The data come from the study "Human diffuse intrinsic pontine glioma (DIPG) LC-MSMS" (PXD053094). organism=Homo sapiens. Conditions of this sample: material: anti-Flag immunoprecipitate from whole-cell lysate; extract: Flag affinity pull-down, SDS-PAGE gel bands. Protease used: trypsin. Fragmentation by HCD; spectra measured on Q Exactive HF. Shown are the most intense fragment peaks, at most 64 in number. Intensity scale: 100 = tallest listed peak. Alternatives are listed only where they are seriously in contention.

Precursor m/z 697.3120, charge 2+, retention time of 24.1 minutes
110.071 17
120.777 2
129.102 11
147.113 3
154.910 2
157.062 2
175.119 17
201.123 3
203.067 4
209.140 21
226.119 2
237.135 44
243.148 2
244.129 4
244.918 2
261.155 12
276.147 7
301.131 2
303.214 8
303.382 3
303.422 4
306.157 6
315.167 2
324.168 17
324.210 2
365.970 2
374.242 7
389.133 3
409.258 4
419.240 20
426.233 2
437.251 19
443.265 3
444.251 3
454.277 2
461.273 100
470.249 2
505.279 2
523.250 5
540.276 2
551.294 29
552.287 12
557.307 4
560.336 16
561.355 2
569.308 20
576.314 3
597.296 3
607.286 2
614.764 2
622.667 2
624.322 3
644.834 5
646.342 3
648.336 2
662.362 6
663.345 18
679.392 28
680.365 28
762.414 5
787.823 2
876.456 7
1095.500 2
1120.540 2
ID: SDADENVSASDKR
Probability: 0.90
PTMs: none
Precursor error: -1.6 ppm
Bonds covered: 10 of 12
Taxon: Homo sapiens
Annotated peaks: y1 at 175.12; y2 at 303.21; y4 at 505.28; y5 at 576.31; y6 at 663.35; y7 at 762.41; y8 at 876.46; y10 at 1120.54; b2 at 203.07; b4 at 389.13